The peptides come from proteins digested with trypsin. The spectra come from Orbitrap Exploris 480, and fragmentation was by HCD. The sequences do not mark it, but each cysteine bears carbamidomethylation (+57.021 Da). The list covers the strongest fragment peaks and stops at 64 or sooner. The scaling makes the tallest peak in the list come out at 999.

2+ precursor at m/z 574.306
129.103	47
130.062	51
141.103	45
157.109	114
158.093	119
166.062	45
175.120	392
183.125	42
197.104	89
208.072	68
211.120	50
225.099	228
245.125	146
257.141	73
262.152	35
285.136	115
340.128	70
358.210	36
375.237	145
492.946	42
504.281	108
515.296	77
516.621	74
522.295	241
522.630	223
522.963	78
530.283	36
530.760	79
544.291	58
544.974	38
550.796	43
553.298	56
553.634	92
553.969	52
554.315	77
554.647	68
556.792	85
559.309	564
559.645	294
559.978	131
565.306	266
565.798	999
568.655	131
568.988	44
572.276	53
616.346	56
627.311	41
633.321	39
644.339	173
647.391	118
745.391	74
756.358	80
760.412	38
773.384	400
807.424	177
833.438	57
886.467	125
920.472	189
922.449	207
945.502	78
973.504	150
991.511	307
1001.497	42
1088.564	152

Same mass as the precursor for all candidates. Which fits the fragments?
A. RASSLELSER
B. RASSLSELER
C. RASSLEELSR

Answer: C
Match counts for b and y ions: 9 for A, 7 for B and 13 for C.

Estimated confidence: 99%
Fragment assignments: y1-H2O at 157.109, y1-NH3 at 158.093, y1 at 175.120, b2-NH3 at 211.120, y2-NH3 at 245.125, y2 at 262.152, y3-NH3 at 358.210, y3 at 375.237, y4 at 504.281, b5 at 515.296, p-H2O^2 at 565.306, p-NH3^2 at 565.798, a6 at 616.346, b6-NH3 at 627.311, y5 at 633.321, b6 at 644.339, a7 at 745.391, b7-NH3 at 756.358, b7 at 773.384, y7 at 833.438, b8 at 886.467, y8 at 920.472, a9 at 945.502, b9 at 973.504, y9 at 991.511